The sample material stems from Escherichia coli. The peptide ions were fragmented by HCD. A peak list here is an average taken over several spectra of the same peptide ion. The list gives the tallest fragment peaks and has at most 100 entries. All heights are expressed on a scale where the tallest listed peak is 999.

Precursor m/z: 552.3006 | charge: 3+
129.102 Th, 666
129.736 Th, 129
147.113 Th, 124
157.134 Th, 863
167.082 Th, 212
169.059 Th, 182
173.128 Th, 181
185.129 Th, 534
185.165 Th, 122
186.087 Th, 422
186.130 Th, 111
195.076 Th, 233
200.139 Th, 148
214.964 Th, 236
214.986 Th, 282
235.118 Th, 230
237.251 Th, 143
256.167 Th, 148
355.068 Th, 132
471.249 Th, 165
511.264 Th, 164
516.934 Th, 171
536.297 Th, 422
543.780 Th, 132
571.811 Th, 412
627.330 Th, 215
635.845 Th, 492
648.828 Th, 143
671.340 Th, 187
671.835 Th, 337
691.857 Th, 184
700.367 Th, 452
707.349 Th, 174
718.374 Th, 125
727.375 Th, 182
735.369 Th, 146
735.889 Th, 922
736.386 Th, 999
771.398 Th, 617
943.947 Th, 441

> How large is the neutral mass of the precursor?
1653.880 Da, i.e. (m/z − 1.00728) × 3.

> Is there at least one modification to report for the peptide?
No modifications to list.

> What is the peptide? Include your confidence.
LAAEQAPTGRVEREK, probability 99%

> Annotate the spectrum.
mz,ion
129.102,y1-H2O
147.113,y1
157.134,a2
185.129,b2
186.130,b2 13C
256.167,b3
536.297,y9++
571.811,y10++
627.330,y11-NH3++
635.845,y11++
691.857,y12-NH3++
700.367,y12++
727.375,y13-NH3++
735.889,y13++
736.386,y13++ 13C
771.398,y14++

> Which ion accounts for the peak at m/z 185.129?
The peak at m/z 185.129 is assigned to b2, which represents the first 2 residues (LA), charge 1+.

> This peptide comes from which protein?
Chemotaxis protein CheA (cheA, P07363), residues 240 to 254.

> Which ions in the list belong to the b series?
b2 and b3.

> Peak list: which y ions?
y1, y9, y10, y11, y12, y13 and y14.